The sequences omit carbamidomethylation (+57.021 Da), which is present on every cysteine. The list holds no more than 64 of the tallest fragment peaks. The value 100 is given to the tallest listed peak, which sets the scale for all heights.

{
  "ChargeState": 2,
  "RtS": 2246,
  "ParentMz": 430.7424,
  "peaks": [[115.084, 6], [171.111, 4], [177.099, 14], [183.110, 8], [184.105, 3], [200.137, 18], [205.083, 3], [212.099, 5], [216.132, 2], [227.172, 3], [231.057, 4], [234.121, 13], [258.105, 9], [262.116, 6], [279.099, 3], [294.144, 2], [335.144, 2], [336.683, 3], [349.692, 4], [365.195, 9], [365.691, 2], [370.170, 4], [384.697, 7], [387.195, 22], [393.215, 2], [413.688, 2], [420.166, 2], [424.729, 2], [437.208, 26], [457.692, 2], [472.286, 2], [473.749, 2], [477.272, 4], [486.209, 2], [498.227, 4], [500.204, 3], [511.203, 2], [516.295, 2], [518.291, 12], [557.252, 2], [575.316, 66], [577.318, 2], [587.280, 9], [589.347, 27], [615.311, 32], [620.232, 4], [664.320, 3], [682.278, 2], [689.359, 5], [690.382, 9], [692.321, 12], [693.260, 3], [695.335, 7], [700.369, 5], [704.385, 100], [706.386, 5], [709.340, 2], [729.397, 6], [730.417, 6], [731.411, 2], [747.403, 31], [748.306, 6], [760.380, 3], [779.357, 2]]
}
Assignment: LGTAEITR [0.85]
PTMs: none | Precursor mass error: -7.1 ppm | Source protein: Glycine hydroxymethyltransferase (CPM_0478, A0A1N5TAK7) | Residues: 347-354 | Protein's organism: Cuniculiplasma divulgatum | Order taken from the database: T3-A4, E5-R8
Interpreted peaks: 518.291: y(4), 690.382: y(6), 747.403: y(7), 171.111: b(2), 336.683: y(6)-H2O^2+, 729.397: y(7)-H2O, 365.195: y(7)-H2O^2+, 365.691: y(7)-NH3^2+

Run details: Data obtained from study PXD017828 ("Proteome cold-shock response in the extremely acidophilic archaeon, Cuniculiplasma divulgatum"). The biological material was derived from Cuniculiplasma divulgatum. Sample details: strain: S5 (JCM 30642T); material: cells; medium: modified DSMZ medium 88. The proteins underwent trypsin digestion.